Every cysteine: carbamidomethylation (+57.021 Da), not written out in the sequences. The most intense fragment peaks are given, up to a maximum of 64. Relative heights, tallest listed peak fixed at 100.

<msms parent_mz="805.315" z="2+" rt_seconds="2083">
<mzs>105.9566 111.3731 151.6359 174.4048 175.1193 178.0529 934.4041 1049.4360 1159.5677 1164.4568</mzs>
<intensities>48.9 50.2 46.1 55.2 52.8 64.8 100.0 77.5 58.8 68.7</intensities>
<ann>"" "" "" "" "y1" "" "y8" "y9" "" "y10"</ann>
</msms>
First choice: LGDCDDGCQDLADR (strong)
Chemical formula: C60H96N20O28S2
Calculated monoisotopic mass: 1608.6144 Da
Share of listed intensity explained: 48%
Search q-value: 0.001

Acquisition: The proteins had been digested by trypsin. Instrument and fragmentation method: Q Exactive, HCD.